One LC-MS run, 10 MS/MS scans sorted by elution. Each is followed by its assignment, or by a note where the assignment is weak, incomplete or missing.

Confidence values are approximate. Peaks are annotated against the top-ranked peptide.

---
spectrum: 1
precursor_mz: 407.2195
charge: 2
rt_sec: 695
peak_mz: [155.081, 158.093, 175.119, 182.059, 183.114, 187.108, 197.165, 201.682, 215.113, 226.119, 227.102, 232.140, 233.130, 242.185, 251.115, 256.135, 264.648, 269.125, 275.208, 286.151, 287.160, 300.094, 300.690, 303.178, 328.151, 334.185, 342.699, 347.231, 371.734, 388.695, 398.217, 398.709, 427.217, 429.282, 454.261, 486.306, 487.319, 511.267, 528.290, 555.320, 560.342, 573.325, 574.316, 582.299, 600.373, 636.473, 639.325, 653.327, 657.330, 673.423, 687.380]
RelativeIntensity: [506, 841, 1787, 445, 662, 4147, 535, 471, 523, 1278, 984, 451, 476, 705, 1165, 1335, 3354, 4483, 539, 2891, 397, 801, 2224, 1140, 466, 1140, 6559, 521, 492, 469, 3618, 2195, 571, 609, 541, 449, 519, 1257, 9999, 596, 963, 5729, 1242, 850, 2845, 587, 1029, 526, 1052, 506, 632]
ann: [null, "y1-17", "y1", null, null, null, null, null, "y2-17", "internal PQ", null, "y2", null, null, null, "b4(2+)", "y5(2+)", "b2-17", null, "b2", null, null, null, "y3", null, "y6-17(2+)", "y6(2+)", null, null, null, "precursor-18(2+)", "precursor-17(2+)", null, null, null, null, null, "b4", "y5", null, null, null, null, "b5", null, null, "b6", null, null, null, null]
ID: ERPQAGR
Assignment confidence: 0.95
Calculated mass: 812.4253 Da; Share of listed intensity explained: 57%; Protein match: Histidine--tRNA ligase (hisS, O66522); Location: 114-120

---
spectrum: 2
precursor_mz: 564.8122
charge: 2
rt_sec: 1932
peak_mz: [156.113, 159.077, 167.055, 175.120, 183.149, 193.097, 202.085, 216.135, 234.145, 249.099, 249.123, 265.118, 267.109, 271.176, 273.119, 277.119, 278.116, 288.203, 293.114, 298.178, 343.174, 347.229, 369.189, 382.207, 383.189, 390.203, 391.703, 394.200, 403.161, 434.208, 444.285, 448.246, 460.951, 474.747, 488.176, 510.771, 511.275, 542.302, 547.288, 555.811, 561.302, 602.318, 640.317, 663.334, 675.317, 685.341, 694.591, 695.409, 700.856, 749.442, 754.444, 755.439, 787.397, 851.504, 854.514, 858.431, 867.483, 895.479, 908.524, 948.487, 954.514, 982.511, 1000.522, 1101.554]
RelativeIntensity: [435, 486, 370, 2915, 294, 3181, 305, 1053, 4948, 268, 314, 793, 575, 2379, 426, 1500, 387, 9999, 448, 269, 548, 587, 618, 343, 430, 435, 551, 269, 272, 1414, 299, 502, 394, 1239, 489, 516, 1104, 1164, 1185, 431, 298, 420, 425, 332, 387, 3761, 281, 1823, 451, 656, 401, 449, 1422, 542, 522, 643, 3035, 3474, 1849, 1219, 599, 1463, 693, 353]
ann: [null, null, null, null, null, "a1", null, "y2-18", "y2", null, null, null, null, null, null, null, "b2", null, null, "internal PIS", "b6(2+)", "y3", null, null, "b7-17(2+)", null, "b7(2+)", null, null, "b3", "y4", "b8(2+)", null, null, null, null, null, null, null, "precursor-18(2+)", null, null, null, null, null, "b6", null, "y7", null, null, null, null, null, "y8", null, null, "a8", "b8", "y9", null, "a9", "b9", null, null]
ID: [Carbamidomethyl]-YGRPPGPISK
Assignment confidence: 0.85
Next best: something unlisted (0.15)
Calculated mass: 1127.6087 Da; Share of listed intensity explained: 45%; Protein match: Pyruvate carboxylase c-terminal domain (pycA, O67484); Location: 398-407

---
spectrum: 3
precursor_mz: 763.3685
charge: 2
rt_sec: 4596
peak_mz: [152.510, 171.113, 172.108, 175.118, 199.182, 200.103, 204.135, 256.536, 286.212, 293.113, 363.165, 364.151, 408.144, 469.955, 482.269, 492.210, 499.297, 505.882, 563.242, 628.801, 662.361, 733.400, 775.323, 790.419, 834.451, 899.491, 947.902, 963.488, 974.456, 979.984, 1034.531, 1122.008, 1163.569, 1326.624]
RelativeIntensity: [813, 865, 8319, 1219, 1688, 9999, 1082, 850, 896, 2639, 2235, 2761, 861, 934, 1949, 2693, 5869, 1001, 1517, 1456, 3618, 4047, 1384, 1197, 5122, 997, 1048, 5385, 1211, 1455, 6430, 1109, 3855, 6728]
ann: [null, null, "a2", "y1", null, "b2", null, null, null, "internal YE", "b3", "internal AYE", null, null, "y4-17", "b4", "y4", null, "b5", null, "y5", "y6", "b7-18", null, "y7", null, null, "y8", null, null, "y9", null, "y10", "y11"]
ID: [Carbamidomethyl]-AAYEAETAYPNIR
Assignment confidence: 0.75
Next best: something unlisted (0.25)

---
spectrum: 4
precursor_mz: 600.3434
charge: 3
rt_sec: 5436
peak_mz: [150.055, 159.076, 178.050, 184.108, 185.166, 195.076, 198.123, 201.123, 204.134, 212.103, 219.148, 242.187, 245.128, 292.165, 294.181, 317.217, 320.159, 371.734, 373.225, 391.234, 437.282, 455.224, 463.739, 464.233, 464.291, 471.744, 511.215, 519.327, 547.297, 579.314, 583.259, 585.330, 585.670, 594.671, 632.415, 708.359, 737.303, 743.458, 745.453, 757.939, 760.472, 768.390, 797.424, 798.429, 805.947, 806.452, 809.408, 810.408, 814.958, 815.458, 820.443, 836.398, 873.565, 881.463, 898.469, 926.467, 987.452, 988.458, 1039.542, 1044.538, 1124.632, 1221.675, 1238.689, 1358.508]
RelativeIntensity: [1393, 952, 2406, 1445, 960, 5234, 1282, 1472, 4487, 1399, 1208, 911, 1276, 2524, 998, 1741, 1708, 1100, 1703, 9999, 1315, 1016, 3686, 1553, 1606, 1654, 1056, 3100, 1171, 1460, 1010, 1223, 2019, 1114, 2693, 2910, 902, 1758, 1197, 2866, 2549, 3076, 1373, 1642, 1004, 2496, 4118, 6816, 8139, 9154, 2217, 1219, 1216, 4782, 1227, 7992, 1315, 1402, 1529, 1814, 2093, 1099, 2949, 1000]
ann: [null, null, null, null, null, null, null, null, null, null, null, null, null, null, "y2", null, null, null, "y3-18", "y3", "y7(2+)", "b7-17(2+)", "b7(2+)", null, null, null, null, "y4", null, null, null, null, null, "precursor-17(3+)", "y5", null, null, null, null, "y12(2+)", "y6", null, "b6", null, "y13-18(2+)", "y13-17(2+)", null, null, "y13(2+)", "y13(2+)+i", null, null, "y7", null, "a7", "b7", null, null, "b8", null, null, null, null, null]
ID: [Carbamidomethyl]-INNRLEEIQLKPFK
Assignment confidence: 0.80
Next best: something unlisted (0.20)

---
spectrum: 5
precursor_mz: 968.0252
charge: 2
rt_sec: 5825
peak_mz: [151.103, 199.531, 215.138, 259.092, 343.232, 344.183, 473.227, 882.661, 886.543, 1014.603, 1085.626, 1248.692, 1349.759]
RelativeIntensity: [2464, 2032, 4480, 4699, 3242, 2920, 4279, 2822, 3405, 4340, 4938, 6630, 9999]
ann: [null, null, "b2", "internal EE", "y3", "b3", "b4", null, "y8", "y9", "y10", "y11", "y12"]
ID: TLEEITYAQSLTNKPVK
Assignment confidence: 0.99
Calculated mass: 1934.0361 Da; Share of listed intensity explained: 87%; Protein match: 5-methyltetrahydropteroyltriglutamate--homocysteine methyltransferase (metE, O67606); Location: 536-552

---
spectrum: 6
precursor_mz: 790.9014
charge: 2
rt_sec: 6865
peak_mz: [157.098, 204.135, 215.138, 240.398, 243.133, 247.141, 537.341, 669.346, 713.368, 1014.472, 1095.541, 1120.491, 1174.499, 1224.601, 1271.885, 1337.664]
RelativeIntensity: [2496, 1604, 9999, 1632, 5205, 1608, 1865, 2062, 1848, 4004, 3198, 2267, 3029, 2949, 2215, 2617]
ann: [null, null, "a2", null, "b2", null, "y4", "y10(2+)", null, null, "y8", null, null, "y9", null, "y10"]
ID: EILENWEEYVKK picked at isotope +1
Assignment confidence: 0.70
Next best: something unlisted (0.30)

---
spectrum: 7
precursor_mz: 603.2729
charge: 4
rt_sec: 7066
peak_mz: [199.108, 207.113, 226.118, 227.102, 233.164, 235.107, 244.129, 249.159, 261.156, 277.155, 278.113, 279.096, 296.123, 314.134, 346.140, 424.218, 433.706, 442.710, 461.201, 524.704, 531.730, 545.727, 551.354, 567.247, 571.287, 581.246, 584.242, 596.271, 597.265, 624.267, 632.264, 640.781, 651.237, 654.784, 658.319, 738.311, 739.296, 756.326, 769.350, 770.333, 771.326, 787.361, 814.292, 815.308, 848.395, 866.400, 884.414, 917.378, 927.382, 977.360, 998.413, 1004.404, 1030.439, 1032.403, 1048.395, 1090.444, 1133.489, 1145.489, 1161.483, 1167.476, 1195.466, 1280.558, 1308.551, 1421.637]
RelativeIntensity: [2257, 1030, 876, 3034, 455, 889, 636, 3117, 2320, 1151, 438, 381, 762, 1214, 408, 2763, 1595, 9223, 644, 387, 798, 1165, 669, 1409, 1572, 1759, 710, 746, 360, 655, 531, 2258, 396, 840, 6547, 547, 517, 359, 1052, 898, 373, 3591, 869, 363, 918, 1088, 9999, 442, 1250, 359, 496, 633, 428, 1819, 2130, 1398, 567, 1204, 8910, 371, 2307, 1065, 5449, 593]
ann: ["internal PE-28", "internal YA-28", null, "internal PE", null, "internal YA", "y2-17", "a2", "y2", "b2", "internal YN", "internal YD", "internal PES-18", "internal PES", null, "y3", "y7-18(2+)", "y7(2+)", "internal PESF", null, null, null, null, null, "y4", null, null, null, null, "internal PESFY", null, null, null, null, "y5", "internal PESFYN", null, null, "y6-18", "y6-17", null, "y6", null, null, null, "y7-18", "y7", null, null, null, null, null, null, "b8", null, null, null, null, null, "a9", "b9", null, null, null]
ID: IYDADMH[Carbamidomethyl]EYAFLPESFYNK
Assignment confidence: 0.05
Next best: IYDAD[Carbamidomethyl]MHEYAFLPESFYNK (0.05); IYD[Carbamidomethyl]ADMHEYAFLPESFYNK (0.05); IYDADM[Carbamidomethyl]HEYAFLPESFYNK (0.05); something unlisted (0.80)
The doubt is over which residue is modified.

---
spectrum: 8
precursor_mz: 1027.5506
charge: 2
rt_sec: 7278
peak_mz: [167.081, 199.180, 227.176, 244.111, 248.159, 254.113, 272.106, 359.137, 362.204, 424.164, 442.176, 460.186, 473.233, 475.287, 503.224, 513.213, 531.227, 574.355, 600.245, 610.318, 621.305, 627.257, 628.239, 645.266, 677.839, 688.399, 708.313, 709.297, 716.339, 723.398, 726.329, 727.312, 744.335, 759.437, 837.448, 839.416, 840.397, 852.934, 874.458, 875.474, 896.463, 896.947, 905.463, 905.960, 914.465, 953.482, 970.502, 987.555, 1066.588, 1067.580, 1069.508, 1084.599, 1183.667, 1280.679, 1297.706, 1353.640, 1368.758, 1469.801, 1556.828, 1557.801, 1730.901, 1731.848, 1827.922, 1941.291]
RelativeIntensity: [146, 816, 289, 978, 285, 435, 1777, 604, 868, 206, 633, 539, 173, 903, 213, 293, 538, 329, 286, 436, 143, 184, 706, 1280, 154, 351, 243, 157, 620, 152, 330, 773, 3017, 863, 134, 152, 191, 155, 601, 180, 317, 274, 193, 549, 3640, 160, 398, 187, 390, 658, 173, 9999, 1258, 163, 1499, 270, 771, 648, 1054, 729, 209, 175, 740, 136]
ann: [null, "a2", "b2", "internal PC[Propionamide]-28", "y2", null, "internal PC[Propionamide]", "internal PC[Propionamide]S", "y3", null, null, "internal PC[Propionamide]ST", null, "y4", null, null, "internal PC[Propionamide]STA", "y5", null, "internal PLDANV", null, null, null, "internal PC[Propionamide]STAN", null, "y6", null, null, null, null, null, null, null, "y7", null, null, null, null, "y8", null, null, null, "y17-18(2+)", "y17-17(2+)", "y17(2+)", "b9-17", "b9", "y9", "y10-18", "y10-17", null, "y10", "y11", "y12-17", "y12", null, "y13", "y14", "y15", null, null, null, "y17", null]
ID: IIPC[Propionamide]STANVPLDANVLNTK
Assignment confidence: 0.75
Next best: something unlisted (0.25)

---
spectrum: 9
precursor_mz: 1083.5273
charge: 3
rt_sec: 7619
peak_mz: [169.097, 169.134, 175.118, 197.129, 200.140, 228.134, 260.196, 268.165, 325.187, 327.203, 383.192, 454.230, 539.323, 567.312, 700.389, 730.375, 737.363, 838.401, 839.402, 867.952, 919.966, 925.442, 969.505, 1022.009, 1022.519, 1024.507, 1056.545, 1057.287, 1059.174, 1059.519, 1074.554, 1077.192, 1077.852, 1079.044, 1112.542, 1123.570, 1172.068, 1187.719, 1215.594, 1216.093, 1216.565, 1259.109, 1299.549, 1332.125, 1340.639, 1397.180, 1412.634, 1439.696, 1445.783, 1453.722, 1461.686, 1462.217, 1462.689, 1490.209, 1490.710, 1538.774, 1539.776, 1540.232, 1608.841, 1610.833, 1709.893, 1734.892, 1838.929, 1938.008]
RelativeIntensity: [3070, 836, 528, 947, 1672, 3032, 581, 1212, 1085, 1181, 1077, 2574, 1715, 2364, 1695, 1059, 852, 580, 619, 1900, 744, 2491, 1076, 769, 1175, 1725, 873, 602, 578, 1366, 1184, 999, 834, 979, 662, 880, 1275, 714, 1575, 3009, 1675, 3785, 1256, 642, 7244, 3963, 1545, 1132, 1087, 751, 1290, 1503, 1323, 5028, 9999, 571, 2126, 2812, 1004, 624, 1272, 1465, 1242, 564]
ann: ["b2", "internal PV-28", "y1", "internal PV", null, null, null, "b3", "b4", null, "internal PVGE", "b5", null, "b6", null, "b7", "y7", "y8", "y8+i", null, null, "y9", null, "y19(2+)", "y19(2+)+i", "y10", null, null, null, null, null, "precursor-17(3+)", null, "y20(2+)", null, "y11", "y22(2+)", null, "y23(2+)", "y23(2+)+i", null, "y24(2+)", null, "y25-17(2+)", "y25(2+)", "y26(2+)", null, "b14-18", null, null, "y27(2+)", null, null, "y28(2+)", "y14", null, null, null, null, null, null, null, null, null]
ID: APVGEIYSSGENPRGELGFYVVSTGGTSPYR picked at isotope +2
Assignment confidence: 0.99
Calculated mass: 3245.5629 Da; Share of listed intensity explained: 61%; Protein match: NADH-quinone oxidoreductase subunit C/D 1 (nuoC1, O66826); Location: 521-551

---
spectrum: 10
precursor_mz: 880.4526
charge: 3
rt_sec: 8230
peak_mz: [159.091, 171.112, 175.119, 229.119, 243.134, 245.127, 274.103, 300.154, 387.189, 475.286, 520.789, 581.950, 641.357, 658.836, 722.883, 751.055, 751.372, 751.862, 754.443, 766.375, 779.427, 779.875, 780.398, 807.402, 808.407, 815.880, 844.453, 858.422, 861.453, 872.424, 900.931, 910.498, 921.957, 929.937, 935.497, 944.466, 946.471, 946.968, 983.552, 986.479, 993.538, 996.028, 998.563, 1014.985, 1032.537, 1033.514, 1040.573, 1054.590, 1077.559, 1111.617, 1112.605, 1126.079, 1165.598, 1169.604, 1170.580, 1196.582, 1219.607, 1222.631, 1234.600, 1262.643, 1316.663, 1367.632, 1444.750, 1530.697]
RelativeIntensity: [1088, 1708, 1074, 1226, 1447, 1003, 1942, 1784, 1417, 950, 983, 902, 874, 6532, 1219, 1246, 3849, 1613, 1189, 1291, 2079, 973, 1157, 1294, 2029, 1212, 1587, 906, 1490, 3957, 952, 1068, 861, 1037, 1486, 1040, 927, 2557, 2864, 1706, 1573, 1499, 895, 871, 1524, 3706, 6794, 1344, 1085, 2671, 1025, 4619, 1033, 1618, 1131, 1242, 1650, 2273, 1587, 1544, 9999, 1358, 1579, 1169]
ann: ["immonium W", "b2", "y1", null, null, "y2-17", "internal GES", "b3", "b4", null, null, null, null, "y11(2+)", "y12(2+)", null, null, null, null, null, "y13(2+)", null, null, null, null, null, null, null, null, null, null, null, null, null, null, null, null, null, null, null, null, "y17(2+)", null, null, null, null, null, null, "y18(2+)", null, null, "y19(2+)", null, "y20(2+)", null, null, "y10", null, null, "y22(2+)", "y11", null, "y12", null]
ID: IGESPYGTFQIKPPEFWEVVASR picked at isotope +2
Assignment confidence: 0.99
Calculated mass: 2636.3275 Da; Share of listed intensity explained: 37%; Protein match: Sulfur oxygenase reductase (sor, O66762); Location: 222-244

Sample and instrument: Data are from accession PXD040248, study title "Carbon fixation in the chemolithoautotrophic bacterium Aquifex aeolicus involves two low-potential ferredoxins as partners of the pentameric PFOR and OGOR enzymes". The sample material stems from Aquifex aeolicus. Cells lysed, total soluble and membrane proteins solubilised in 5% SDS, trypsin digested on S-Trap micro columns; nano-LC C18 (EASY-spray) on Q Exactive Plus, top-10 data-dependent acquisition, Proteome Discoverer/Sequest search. Proteins were subjected to digestion with trypsin. Fragmentation by HCD.